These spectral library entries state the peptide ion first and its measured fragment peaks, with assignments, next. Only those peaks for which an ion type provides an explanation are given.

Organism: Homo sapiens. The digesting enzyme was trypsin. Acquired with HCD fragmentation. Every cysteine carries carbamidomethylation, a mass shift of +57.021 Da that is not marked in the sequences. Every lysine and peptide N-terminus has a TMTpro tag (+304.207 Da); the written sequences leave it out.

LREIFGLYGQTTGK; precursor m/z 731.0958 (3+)
120.081,133 (immonium F)
136.075,757 (immonium Y)
186.087,107 (int. GQ)
221.091,49 (int. YG)
305.216,130 (tag ion)
349.150,49 (int. YGQ)
352.224,108 (b3++)
410.746,46 (y5-H2O++)
418.300,83 (b1)
451.321,288 (y1)
482.303,48 (b5++)
508.342,999 (y2)
510.812,278 (b6++)
567.353,365 (b7++)
606.333,62 (y9-NH3++)
606.835,83 (y9-NH3++ isotope)
609.389,833 (y3)
648.885,285 (b8++)
675.451,51 (a3)
677.395,297 (b9++)
686.412,364 (b3-NH3)
703.442,67 (b3)
710.436,660 (y4)
725.423,107 (precursor-NH3+++)
741.424,393 (b10++)
782.942,104 (b11-H2O++)
788.531,76 (a4)
791.948,126 (b11++)
799.502,158 (b4-NH3)
816.526,61 (b4)
821.470,82 (y5-NH3)
838.497,68 (y5)
878.492,72 (y6-NH3)
895.516,325 (y6)
946.568,106 (b5-NH3)
963.594,85 (b5)
1003.588,270 (b6-NH3)
1020.616,261 (b6)
1058.579,109 (y7)
1105.704,516 (a7)
1116.673,150 (b7-NH3)
1133.699,381 (b7)
1268.767,333 (a8)
1296.760,193 (b8)
1325.787,110 (a9)
1353.783,267 (b9)
1453.847,165 (a10)
1481.839,136 (b10)
Confidence: 0.99